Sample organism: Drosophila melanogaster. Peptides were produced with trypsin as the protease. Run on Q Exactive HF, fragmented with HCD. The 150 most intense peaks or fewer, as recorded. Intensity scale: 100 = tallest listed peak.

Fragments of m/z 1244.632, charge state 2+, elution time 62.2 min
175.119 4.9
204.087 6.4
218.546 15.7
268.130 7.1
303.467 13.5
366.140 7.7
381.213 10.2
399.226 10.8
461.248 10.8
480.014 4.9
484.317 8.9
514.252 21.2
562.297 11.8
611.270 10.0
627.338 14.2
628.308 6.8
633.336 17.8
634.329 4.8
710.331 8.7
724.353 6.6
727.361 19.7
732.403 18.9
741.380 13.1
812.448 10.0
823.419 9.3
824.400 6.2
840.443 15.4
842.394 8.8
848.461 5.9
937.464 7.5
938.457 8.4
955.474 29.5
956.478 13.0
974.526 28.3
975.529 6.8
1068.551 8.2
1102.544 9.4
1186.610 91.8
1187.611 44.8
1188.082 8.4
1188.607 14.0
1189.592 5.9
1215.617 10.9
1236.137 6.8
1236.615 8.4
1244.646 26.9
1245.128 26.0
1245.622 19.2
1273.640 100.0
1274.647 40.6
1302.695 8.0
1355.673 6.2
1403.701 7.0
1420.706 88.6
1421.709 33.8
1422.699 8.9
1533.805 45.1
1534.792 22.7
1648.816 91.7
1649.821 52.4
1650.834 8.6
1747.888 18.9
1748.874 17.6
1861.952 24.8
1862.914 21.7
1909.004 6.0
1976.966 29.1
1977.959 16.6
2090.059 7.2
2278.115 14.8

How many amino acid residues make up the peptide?
A total of 23 residues.

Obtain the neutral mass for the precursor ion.
2487.249 Da, obtained as 2 × (m/z − 1.00728).

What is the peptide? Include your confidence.
IPSTLDNVDLFSPDLEVATSAQR
Assignment confidence: 0.99

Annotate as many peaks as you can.
* 175.119 = y1 +R
* 461.248 = y4 +SAQ
* 562.297 = y5 +T
* 633.336 = y6 +A
* 732.403 = y7 +V
* 974.526 = y9 +LE
* 1186.610 = y11 +PD
* 1273.640 = y12 +S
* 1420.706 = y13 +F
* 1533.805 = y14 +L
* 1648.816 = y15 +D
* 1747.888 = y16 +V
* 1861.952 = y17 +N
* 1976.966 = y18 +D
* 2090.059 = y19 +L
* 2278.115 = y21 +ST
* 1188.082 = y22++ +P
* 399.226 = b4
* 627.338 = b6 +LD
* 741.380 = b7 +N
* 840.443 = b8 +V
* 955.474 = b9 +D
* 1068.551 = b10 +L
* 1215.617 = b11 +F
* 628.308 = y12-H2O++
* 1403.701 = y13-NH3
* 381.213 = b4-H2O
* 724.353 = b7-NH3
* 823.419 = b8-NH3
* 937.464 = b9-H2O
* 938.457 = b9-NH3
* 1236.137 = precursor-NH3++
* 514.252 = int PSTLD
* 956.478 = b9 M+1
* 975.529 = y9 M+1
* 1187.611 = y11 M+1
* 1188.607 = y11 M+2
* 1274.647 = y12 M+1
* 1421.709 = y13 M+1
* 1649.821 = y15 M+1
* 1650.834 = y15 M+2
* 1977.959 = y18 M+1

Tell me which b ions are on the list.
b4, b6, b7, b8, b9, b10 and b11.

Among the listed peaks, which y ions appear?
y1, y4, y5, y6, y7, y9, y11, y12, y13, y14, y15, y16, y17, y18, y19, y21 and y22.

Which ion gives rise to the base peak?
The ion y12 gives the peak at m/z 1273.640; it corresponds to the last 12 residues (SPDLEVATSAQR), charge 1+.